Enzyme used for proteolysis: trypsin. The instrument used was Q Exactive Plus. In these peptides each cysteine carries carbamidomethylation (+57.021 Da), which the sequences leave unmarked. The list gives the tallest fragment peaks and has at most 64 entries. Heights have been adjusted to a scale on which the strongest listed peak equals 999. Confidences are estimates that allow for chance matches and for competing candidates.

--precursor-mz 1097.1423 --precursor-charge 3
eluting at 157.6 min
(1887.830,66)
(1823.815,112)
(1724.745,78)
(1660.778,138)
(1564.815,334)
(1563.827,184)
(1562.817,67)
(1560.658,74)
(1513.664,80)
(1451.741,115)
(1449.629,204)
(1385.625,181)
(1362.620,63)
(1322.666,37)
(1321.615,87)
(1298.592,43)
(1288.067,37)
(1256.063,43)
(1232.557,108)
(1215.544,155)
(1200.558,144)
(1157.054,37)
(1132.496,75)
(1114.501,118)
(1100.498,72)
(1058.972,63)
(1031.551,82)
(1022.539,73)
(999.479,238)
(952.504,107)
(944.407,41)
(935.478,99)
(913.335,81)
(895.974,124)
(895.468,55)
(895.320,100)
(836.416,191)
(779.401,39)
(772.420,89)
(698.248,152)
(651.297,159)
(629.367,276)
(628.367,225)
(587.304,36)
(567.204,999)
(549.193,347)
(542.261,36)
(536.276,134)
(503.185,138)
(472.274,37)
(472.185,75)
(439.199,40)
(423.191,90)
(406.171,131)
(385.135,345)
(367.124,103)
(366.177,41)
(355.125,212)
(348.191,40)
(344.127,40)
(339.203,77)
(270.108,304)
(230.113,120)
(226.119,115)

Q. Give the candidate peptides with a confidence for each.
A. [Gln->pyro-Glu]-QADGPDMQSLFTQYFQSM[Oxidation]TDYGKDLM[Oxidation]EK [near certain]

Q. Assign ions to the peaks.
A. y3 at 423.191 | y4 at 536.276 | y5 at 651.297 | y6 at 779.401 | y7 at 836.416 | y8 at 999.479 | y9 at 1114.501 | y10 at 1215.544 | y12 at 1449.629 | y14 at 1724.745 | y15 at 1887.830 | y15 2+ at 944.407 | y17 2+ at 1058.972 | y18 2+ at 1132.496 | y20 2+ at 1232.557 | b4 at 355.125 | b6 at 567.204 | b7 at 698.248 | b9 at 913.335 | y3-NH3 at 406.171 | y4-CH4SO at 472.274 | y5-CH4SO at 587.304 | y7-CH4SO at 772.420 | y8-CH4SO at 935.478 | y11-CH4SO at 1298.592 | y12-CH4SO at 1385.625 | y13-NH3 at 1560.658 | y15-CH4SO at 1823.815 | y18-CH4SO 2+ at 1100.498 | y20-CH4SO 2+ at 1200.558 | y21-NH3 2+ at 1288.067 | b6-H2O at 549.193 | b9-H2O at 895.320 | a3 at 270.108 | int(TQ) at 230.113 | int(PDM) at 344.127 | int(SLF) at 348.191 | int(DGPD) at 385.135 | int(QYF) at 439.199 | int(PDMQ) at 472.185

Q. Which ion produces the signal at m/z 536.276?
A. Identity of m/z 536.276: y4 - the last 4 residues (LMEK), charge 1+.

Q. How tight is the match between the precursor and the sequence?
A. Compared with the calculated m/z (1097.1385), the error amounts to +3.4 ppm.